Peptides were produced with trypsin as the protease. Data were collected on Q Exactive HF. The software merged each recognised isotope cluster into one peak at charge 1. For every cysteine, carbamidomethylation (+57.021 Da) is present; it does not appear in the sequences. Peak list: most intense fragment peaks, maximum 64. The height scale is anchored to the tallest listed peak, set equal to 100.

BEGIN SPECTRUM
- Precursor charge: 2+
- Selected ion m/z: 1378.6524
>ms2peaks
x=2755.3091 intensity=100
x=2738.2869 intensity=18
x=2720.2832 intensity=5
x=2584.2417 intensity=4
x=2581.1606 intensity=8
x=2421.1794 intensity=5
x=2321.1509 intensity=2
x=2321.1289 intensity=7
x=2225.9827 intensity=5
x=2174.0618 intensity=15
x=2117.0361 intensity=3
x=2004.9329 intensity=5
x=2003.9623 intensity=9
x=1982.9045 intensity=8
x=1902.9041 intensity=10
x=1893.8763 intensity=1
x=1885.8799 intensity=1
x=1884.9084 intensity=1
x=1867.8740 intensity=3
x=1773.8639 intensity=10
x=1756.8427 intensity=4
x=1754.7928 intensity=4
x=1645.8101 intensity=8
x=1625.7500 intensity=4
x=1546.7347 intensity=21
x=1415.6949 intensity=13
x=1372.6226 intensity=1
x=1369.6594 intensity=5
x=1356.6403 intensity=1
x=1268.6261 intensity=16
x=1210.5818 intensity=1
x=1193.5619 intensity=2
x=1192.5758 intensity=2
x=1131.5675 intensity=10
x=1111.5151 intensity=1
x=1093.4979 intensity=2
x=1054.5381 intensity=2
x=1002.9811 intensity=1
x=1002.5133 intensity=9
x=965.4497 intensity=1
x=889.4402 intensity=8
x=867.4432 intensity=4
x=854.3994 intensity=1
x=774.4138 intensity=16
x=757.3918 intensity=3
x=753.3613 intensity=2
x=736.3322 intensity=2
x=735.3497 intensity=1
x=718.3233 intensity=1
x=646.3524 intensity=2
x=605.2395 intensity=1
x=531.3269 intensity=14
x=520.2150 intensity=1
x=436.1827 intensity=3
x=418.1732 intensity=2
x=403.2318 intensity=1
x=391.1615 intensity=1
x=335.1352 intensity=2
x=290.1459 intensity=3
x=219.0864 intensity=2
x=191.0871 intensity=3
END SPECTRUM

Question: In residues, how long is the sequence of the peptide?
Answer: Residues: 23.

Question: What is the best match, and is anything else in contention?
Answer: {"GNYTFGLTEQVMFHEIDQDKIDR": 0.99}

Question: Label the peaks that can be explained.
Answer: y2 = 290.1459, y3 = 403.2318, y4 = 531.3269, y5 = 646.3524, y6 = 774.4138, y7 = 889.4402, y8 = 1002.5133, y9 = 1131.5675, y10 = 1268.6261, y11 = 1415.6949, y12 = 1546.7347, y13 = 1645.8101, y14 = 1773.8639, y15 = 1902.9041, y16 = 2003.9623, y17 = 2117.0361, y18 = 2174.0618, y19 = 2321.1289, b3 = 335.1352, b4 = 436.1827, b7 = 753.3613, b8 = 854.3994, b10 = 1111.5151, b11 = 1210.5818, b14 = 1625.7500, b15 = 1754.7928, b16 = 1867.8740, b17 = 1982.9045, b19 = 2225.9827, y6-NH3 = 757.3918, y14-NH3 = 1756.8427, y15-H2O = 1884.9084, y15-NH3 = 1885.8799, b4-H2O = 418.1732, b7-H2O = 735.3497, b7-NH3 = 736.3322, b9-H2O = 965.4497, b10-H2O = 1093.4979, b11-H2O = 1192.5758, b11-NH3 = 1193.5619, p-H2O++ = 1369.6594

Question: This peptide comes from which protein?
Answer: Large ribosomal subunit protein uL5 (rplE, A0ABY3Z5W5), residues 132 to 154.

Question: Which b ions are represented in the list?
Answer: b3, b4, b7, b8, b10, b11, b14, b15, b16, b17 and b19.

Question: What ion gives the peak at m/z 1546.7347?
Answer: At m/z 1546.7347: y12, corresponding to the last 12 residues (MFHEIDQDKIDR), charge 1+.

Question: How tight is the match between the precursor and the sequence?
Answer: Error -0.3 ppm vs. calculated m/z 1378.6529.